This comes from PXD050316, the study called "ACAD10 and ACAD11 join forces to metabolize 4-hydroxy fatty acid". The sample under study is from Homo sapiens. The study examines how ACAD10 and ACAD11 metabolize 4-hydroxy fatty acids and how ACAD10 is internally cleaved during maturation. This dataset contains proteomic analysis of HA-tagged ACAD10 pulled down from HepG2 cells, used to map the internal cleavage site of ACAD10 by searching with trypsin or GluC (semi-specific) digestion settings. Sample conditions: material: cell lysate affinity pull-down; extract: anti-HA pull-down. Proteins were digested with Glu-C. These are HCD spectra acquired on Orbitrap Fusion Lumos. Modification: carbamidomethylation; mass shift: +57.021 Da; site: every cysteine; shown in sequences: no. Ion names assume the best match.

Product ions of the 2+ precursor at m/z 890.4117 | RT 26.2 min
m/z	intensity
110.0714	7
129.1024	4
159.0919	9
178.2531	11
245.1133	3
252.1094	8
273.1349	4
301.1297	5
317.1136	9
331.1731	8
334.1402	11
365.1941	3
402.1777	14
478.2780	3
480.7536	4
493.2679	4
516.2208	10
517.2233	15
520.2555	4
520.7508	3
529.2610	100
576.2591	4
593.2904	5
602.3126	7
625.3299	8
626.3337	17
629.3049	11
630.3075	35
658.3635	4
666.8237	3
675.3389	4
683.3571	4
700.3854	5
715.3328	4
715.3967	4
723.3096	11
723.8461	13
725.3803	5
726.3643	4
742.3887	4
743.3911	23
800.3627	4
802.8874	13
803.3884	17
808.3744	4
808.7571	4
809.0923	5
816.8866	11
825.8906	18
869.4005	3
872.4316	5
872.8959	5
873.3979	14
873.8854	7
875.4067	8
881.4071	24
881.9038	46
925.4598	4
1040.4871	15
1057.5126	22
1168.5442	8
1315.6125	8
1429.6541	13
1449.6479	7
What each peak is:
334.14 y2
723.31 y5
1449.65 y13
331.17 b3
700.39 b7
1057.51 b11
529.26 b11(2+)
593.29 b12(2+)
666.82 b13(2+)
723.85 b14(2+)
816.89 b15(2+)
683.36 b7-NH3
925.46 b10-NH3
1040.49 b11-NH3
520.26 b11-H2O(2+)
520.75 b11-NH3(2+)
1168.54 b12-NH3
1315.61 b13-NH3
1429.65 b14-NH3
715.33 b14-NH3(2+)
808.37 b15-NH3(2+)
881.41 parent-H2O(2+)
881.90 parent-NH3(2+)
273.13 NW-CO internal
301.13 NW internal
576.26 QFNW internal
159.09 imm(W)
Likeliest peptide: SSRGGVRGGQDQFNWE
Assignment confidence: secure
Mods: none
Precursor error: +0.2 ppm
Explained intensity: 52%
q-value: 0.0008
Source protein: Multiple myeloma tumor-associated protein 2 (MMTAG2, Q9BU76)
Position in protein: 4-19
Peptide ends: one end was not made by the enzyme